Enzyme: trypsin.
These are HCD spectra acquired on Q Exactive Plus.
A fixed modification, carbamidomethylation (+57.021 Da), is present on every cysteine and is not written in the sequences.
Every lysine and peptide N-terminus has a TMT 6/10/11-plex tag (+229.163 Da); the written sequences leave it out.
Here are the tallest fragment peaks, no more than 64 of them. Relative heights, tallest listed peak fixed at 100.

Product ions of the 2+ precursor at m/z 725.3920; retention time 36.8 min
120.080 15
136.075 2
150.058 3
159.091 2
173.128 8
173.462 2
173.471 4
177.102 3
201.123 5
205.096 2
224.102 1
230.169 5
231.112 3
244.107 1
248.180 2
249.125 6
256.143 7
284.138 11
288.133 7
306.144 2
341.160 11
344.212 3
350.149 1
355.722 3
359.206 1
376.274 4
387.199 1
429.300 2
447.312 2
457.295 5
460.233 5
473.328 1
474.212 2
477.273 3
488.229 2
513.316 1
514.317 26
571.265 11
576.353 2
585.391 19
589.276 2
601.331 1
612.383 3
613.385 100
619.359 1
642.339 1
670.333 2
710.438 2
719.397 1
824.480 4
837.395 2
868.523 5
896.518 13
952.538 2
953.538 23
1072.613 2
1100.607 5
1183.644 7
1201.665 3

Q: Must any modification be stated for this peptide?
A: Modifications to report: none.

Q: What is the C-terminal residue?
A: That is methionine (M).

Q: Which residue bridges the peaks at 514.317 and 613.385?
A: The step is 99.068; valine (V) has residue mass 99.068 and matches it.

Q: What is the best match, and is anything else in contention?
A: NLGVPWGFTVM
Confidence: almost certain, 99%

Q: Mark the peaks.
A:
613.39  b4
514.32  b3
953.54  b7
585.39  a4
120.08  immonium F
896.52  b6
284.14  internal PW
341.16  internal PWG
173.13  internal TV-CO
1183.64  b9-H2O
288.13  internal GFT-H2O
256.14  internal PW-CO
249.13  y2
230.17  intact tag
201.12  internal TV
868.52  a6
1100.61  b8
457.30  b2
344.21  b1
177.10  internal GF-CO
150.06  y1
1201.67  b9
1072.61  a8
710.44  b5
306.14  internal GFT
488.23  internal PWGF
205.10  internal GF
589.28  internal PWGFT
429.30  a2
837.40  y7
159.09  immonium W
244.11  internal WG

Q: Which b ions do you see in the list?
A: b1, b2, b3, b4, b5, b6, b7, b8 and b9.

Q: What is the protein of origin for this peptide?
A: Uncharacterized protein (CTHT_0018540, G0S2U7, Chaetomium thermophilum), residues 194 to 204.

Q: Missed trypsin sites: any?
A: No missed cleavages.